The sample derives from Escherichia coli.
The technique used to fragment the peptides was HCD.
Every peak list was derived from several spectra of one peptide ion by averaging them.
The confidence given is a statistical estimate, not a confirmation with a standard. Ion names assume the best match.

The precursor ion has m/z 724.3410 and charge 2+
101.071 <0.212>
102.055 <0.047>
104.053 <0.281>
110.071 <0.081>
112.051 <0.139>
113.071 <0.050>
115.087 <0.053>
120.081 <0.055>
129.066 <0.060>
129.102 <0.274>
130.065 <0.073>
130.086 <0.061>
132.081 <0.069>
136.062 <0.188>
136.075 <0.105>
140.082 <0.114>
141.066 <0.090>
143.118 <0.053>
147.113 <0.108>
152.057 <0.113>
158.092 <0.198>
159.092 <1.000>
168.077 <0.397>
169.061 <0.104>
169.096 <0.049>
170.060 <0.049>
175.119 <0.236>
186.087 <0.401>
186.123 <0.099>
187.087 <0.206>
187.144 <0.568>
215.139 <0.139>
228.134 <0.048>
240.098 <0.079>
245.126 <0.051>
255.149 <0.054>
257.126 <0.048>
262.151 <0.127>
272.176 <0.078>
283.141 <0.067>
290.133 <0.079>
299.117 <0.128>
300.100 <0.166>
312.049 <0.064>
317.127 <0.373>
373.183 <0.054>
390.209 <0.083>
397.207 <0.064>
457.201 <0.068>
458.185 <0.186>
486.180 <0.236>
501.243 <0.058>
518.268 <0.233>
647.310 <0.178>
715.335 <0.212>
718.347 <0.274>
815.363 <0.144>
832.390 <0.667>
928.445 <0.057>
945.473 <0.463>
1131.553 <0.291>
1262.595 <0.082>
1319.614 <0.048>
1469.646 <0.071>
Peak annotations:
175.119	y1+
262.151	y2+
390.209	y3+
518.268	y4+
647.310	y5+
718.347	y6+
832.390	y7+
945.473	y8+
1131.553	y9+
1262.595	y10+
1319.614	y11+
186.087	b2+
317.127	b3+
245.126	y2-NH3+
373.183	y3-NH3+
501.243	y4-NH3+
815.363	y7-NH3+
928.445	y8-NH3+
168.077	b2-H2O+
169.061	b2-NH3+
299.117	b3-H2O+
300.100	b3-NH3+
486.180	b4-NH3+
101.071	a1+
158.092	a2+
715.335	precursor-H2O++
228.134	LN internal
257.126	QQ internal
457.201	AEQQ internal
102.055	E immonium
104.053	M immonium
159.092	W immonium
Call: QGMWLNAEQQSR (confident)
Modified residues: none; Molecular formula: C60H94N20O20S; Monoisotopic mass: 1446.6674 Da; Backbone bonds with an ion: 11 of 11; Residues the ladder does not order: none